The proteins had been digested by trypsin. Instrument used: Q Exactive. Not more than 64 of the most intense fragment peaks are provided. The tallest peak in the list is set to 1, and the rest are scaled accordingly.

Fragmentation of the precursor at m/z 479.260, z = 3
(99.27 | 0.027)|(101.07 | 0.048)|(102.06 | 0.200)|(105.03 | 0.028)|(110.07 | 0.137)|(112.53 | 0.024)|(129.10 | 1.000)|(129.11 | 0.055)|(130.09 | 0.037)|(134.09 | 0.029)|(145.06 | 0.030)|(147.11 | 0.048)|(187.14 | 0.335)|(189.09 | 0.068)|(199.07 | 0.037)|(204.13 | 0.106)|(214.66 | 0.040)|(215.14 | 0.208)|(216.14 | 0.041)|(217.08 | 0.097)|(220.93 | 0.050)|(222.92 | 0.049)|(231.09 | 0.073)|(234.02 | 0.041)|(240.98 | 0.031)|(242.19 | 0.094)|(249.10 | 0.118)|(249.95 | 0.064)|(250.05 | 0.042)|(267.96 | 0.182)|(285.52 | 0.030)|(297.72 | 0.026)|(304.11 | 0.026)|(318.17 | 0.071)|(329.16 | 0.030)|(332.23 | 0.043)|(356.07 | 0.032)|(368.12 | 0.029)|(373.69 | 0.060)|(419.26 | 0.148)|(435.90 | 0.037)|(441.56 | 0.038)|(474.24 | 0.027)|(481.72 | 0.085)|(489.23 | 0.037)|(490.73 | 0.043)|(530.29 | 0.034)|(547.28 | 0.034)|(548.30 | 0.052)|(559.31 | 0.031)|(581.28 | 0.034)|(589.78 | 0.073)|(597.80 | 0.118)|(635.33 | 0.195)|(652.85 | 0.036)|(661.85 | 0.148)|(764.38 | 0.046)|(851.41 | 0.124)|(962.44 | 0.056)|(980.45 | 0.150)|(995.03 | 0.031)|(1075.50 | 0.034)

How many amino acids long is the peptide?
Number of residues: 13.

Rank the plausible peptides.
IKTLESESESKGK, probability 0.99

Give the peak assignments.
147.11 is y1+; 204.13 is y2+; 332.23 is y3+; 419.26 is y4+; 548.30 is y5+; 635.33 is y6+; 318.17 is y6++; 764.38 is y7+; 851.41 is y8+; 980.45 is y9+; 490.73 is y9++; 547.28 is y10++; 597.80 is y11++; 661.85 is y12++; 441.56 is y12+++; 242.19 is b2+; 129.10 is y1-H2O+; 130.09 is y1-NH3+; 530.29 is y5-H2O+; 373.69 is y7-H2O++; 962.44 is y9-H2O+; 481.72 is y9-H2O++; 304.11 is internal-SES; 102.06 is E immonium